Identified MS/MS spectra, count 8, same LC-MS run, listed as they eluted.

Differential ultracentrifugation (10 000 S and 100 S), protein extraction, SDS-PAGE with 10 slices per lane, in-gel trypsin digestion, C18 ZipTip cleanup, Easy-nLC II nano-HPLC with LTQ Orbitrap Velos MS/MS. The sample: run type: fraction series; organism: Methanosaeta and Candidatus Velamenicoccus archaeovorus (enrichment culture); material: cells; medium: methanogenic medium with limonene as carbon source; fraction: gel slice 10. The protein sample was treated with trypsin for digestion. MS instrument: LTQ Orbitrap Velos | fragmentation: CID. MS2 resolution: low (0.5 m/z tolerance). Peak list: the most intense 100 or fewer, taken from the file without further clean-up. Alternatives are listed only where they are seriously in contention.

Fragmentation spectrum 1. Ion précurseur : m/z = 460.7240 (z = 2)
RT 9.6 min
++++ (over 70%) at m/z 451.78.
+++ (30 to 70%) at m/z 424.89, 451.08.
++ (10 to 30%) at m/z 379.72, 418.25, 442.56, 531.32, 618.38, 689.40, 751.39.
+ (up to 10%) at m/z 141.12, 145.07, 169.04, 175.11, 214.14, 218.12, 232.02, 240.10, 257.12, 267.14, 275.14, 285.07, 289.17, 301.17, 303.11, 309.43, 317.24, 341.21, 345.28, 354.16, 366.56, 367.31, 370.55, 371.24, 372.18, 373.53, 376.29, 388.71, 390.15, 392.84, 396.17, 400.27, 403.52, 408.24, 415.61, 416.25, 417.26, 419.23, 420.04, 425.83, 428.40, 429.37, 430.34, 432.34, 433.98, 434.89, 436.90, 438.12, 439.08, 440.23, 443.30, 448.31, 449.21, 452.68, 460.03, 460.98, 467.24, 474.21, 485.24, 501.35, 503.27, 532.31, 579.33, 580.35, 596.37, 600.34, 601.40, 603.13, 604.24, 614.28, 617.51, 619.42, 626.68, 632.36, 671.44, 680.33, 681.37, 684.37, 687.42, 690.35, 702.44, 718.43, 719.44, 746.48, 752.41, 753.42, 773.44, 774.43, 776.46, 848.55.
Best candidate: SGSASLENR, almost certain, 99%
Modifications: none
Identified fragments: 289.17 is y2, 418.25 is y3, 531.32 is y4, 618.38 is y5, 689.40 is y6, 776.46 is y7, 388.71 is y7 2+, 417.26 is y8 2+, 232.02 is b3, 303.11 is b4, 390.15 is b5, 503.27 is b6, 632.36 is b7, 379.72 is y7-H2O 2+, 214.14 is b3-H2O, 285.07 is b4-H2O, 372.18 is b5-H2O, 485.24 is b6-H2O, 451.78 is precursor-H2O 2+, 419.23 is y3 isotope, 532.31 is y4 isotope, 619.42 is y5 isotope, 690.35 is y6 isotope

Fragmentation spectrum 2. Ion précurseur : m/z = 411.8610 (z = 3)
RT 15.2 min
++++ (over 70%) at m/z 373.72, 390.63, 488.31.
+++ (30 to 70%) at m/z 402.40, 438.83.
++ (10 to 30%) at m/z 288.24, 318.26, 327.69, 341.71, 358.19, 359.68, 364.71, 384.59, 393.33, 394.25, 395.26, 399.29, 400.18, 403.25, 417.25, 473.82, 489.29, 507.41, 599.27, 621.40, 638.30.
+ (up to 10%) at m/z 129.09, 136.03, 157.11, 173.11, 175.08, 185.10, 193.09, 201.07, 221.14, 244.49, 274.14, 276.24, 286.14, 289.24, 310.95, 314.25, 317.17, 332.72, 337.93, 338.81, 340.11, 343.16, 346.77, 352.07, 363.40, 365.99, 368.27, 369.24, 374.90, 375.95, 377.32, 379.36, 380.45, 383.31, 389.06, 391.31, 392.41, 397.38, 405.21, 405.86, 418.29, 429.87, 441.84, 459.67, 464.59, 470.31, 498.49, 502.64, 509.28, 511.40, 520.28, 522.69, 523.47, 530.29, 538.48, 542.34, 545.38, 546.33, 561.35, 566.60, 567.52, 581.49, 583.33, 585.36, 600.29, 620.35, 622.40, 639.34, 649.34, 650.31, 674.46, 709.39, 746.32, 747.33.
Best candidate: GYHPSGM[Oxidation]AEIR, almost certain, 99%
Modifications: oxidation on M7
Identified fragments: 175.08 is y1, 288.24 is y2, 417.25 is y3, 488.31 is y4, 318.26 is y5 2+, 390.63 is y7 2+, 438.83 is y8 2+, 507.41 is y9 2+, 221.14 is b2, 358.19 is b3, 542.34 is b5, 599.27 is b6, 746.32 is b7, 373.72 is b7 2+, 473.82 is b9 2+, 399.29 is y3-H2O, 470.31 is y4-H2O, 364.71 is b7-H2O 2+, 193.09 is a2, 400.18 is b8-H2O 2+ or y3-NH3, 418.29 is y3 isotope, 489.29 is y4 isotope, 600.29 is b6 isotope, 747.33 is b7 isotope

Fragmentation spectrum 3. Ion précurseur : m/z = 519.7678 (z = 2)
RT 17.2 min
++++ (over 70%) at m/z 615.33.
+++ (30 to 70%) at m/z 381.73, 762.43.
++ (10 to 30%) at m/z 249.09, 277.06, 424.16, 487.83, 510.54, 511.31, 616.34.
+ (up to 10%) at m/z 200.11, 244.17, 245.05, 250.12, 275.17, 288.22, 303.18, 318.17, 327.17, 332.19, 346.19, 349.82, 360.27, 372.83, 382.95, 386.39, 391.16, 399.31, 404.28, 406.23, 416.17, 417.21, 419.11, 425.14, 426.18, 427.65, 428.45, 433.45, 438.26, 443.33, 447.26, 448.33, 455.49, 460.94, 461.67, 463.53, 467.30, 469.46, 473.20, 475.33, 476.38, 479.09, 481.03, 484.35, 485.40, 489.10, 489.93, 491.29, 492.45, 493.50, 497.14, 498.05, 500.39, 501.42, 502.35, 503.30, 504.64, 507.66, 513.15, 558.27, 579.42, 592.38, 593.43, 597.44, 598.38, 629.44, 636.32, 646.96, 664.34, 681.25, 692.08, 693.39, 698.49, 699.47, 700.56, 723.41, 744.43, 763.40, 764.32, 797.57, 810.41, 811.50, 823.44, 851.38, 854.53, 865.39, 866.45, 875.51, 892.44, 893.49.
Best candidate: YLM[Oxidation]PATAQK, almost certain, 99%
Modifications: oxidation on M3
Identified fragments: 346.19 is y3, 447.26 is y4, 615.33 is y6, 762.43 is y7, 381.73 is y7 2+, 438.26 is y8 2+, 277.06 is b2, 424.16 is b3, 592.38 is b5, 693.39 is b6, 892.44 is b8, 372.83 is y7-H2O 2+, 249.09 is a2, 510.54 is precursor-H2O 2+, 425.14 is b3 isotope, 448.33 is y4 isotope, 593.43 is b5 isotope, 616.34 is y6 isotope, 763.40 is y7 isotope, 893.49 is b8 isotope

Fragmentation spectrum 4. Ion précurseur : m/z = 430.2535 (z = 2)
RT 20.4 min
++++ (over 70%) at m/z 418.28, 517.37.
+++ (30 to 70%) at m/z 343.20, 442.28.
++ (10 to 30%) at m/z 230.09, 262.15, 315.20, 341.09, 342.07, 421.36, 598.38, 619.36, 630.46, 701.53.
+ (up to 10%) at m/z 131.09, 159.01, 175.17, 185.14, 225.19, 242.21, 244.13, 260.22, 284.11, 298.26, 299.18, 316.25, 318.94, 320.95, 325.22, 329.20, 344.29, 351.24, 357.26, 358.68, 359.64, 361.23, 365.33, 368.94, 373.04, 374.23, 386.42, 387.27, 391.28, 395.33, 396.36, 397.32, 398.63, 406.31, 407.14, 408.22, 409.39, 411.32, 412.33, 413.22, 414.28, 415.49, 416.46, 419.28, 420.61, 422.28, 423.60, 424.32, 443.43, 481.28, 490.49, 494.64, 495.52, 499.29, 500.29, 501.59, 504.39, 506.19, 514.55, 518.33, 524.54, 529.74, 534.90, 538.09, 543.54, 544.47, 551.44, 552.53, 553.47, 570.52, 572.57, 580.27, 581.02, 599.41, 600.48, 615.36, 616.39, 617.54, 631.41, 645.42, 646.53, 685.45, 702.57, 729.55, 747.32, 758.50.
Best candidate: TGAIVGVSR, almost certain, 99%
Modifications: none
Identified fragments: 175.17 is y1, 262.15 is y2, 361.23 is y3, 418.28 is y4, 517.37 is y5, 630.46 is y6, 701.53 is y7, 351.24 is y7 2+, 159.01 is b2, 230.09 is b3, 343.20 is b4, 442.28 is b5, 598.38 is b7, 685.45 is b8, 244.13 is y2-H2O, 325.22 is b4-H2O, 424.32 is b5-H2O, 481.28 is b6-H2O, 580.27 is b7-H2O, 315.20 is a4, 414.28 is a5, 421.36 is precursor-H2O 2+, 419.28 is y4 isotope, 443.43 is b5 isotope, 518.33 is y5 isotope, 599.41 is b7 isotope, 631.41 is y6 isotope, 702.57 is y7 isotope

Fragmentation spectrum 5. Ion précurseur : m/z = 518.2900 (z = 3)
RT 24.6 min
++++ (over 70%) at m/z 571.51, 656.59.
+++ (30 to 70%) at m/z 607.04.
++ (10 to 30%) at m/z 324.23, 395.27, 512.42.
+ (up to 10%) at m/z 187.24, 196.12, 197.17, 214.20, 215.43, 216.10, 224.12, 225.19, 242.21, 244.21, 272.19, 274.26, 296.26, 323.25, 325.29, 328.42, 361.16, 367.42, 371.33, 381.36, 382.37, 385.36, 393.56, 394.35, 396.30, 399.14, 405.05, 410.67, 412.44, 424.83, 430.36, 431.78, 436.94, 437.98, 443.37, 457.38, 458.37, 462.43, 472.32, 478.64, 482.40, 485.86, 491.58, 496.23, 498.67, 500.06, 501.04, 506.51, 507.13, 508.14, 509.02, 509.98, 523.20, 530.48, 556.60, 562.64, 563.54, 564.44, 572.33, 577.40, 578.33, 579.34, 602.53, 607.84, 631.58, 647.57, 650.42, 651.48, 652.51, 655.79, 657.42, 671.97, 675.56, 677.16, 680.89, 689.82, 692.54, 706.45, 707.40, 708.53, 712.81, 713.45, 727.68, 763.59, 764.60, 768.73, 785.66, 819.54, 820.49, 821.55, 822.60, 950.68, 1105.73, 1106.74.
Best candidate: QIVAPTAGAAAGDRVR, highly likely, 90%
Modifications: none
Identified fragments: 571.51 is y12 2+, 381.36 is y12 3+, 607.04 is y13 2+, 656.59 is y14 2+, 437.98 is y14 3+, 224.12 is b2-H2O, 323.25 is b3-H2O, 324.23 is b3-NH3, 394.35 is b4-H2O, 395.27 is b4-NH3, 512.42 is precursor-H2O 3+

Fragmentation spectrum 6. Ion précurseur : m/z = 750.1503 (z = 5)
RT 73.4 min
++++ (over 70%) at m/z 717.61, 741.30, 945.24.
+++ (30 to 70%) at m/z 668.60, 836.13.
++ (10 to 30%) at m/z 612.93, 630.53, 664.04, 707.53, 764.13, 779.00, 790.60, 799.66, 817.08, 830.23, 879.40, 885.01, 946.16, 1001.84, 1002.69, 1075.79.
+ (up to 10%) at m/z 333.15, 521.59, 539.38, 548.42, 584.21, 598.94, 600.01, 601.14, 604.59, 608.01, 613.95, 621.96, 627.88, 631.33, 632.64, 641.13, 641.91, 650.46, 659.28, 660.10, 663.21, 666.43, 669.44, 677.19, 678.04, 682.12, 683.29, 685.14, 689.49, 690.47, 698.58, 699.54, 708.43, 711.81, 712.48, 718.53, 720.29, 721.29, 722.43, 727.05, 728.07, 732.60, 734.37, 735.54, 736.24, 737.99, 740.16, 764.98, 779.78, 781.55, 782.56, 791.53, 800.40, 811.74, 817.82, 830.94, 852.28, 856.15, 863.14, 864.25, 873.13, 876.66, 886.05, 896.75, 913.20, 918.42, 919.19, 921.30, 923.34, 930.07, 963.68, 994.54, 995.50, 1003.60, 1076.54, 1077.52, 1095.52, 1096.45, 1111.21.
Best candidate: YYHVNADMTFGNLAFNPDDYHAAVDEVIAAM[Oxidation]KK, almost certain, 99%
Modifications: oxidation on M31
Identified fragments: 945.24 is y17 2+, 630.53 is y17 3+, 1001.84 is y18 2+, 668.60 is y18 3+, 1075.79 is y19 2+, 717.61 is y19 3+, 741.30 is y20 3+, 779.00 is y21 3+, 817.08 is y22 3+, 836.13 is y23 3+, 885.01 is y24 3+, 621.96 is b10 2+, 707.53 is b12 2+, 764.13 is b13 2+, 799.66 is b14 2+

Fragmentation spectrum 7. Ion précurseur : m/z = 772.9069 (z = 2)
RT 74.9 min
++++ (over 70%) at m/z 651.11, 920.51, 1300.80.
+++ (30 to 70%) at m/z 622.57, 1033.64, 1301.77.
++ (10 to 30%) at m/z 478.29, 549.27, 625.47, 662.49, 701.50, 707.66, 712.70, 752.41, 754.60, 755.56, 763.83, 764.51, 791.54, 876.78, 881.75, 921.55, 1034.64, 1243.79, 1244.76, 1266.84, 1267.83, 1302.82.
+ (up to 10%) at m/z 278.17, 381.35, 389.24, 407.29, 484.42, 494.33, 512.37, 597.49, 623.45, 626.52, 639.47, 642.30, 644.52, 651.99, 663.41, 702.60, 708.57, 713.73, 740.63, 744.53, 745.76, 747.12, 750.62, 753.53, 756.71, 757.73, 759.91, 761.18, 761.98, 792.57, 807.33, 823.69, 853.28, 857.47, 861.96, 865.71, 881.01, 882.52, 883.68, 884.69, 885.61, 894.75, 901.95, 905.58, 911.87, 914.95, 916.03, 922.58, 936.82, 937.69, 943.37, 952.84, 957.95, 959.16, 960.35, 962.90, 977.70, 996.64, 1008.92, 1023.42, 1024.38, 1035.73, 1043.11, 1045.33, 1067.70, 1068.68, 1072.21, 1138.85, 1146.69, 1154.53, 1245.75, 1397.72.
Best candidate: MIGPIIEELAAEMK, almost certain, 99%
Modifications: none
Identified fragments: 278.17 is y2, 407.29 is y3, 478.29 is y4, 549.27 is y5, 662.49 is y6, 791.54 is y7, 920.51 is y8, 1033.64 is y9, 1146.69 is y10, 1243.79 is y11, 622.57 is y11 2+, 1300.80 is y12, 651.11 is y12 2+, 707.66 is y13 2+, 512.37 is b5, 625.47 is b6, 754.60 is b7, 883.68 is b8, 996.64 is b9, 1067.70 is b10, 1138.85 is b11, 1267.83 is b12, 389.24 is y3-H2O, 644.52 is y6-H2O, 381.35 is b4-H2O, 494.33 is b5-H2O, 484.42 is a5, 597.49 is a6, 763.83 is precursor-H2O 2+, 626.52 is b6 isotope, 663.41 is y6 isotope, 792.57 is y7 isotope, 921.55 is y8 isotope, 1034.64 is y9 isotope, 1068.68 is b10 isotope, 1244.76 is y11 isotope, 1301.77 is y12 isotope

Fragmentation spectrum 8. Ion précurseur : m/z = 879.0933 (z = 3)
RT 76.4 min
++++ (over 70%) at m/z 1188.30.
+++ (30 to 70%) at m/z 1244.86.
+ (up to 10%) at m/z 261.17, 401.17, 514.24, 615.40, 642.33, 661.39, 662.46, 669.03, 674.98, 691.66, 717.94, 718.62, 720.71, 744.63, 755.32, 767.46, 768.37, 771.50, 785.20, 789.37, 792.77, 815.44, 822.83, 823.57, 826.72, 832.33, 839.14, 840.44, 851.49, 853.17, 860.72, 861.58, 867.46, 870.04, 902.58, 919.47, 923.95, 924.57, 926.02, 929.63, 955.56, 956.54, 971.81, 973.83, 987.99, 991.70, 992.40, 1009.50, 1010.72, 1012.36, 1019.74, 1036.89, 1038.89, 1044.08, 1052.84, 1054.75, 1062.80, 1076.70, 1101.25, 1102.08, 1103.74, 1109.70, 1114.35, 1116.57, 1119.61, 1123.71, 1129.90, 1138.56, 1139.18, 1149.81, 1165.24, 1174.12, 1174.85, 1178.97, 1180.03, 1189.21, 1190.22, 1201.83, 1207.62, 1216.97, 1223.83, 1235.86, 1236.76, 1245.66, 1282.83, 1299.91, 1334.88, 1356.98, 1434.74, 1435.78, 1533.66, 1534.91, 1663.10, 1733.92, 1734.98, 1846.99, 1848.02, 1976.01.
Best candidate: SELALTEGQFMQVVEALQEDGVLE, highly likely, 90%
Modifications: none
Identified fragments: 261.17 is y2, 789.37 is y7, 902.58 is y8, 929.63 is b9, 1207.62 is b11, 1434.74 is b13, 1533.66 is b14, 767.46 is b14 2+, 867.46 is b16 2+, 1846.99 is b17, 923.95 is b17 2+, 987.99 is b18 2+, 1138.56 is b21 2+, 1188.30 is b22 2+, 1244.86 is b23 2+, 955.56 is y9-H2O, 1235.86 is b23-H2O 2+, 956.54 is y9-H2O isotope, 1435.78 is b13 isotope, 1848.02 is b17 isotope